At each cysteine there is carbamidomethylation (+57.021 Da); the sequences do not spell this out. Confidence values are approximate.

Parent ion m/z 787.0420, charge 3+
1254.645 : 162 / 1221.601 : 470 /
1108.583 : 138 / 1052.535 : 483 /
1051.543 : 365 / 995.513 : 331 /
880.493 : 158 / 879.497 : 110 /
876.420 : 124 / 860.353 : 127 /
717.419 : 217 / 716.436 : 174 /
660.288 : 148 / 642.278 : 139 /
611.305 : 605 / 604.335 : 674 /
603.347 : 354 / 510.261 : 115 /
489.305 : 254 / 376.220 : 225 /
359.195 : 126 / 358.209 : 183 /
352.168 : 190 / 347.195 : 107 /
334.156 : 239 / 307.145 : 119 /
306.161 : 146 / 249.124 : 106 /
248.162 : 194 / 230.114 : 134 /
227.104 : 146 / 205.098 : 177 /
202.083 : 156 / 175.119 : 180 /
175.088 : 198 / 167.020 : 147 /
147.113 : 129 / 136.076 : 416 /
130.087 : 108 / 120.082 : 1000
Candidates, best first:
* NSTEDIMSLSTQGDYIN(deam)LQTK: 0.90
Modifications: deamidation on N17
Molecular formula: C98H159N25O40S
Calculated monoisotopic mass: 2358.0897 Da
Backbone bonds with an ion: 11 of 20
Protein: Ras-related protein Rab-7L1 (RAB29, O14966)
Organism: Homo sapiens
Measured neutral mass: 2358.104 Da
Stretches of unproven order: N1-S2, T3-I6, M7-Q12
Marked peaks: y1-NH3 = 130.087, imm. Y = 136.076, y1 = 147.113, b2 = 202.083, TQ internal = 230.114, y2 = 248.162, y3-H2O = 358.209, y3-NH3 = 359.195, y3 = 376.220, y4 = 489.305, y5 = 604.335, b6-H2O = 642.278, b6 = 660.288, y6 = 717.419, b8-H2O = 860.353, y7 = 880.493, y8 = 995.513, y9 = 1052.535

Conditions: The biological material was derived from Homo sapiens. The enzyme used for digestion was trypsin. The peptide ions were fragmented by HCD.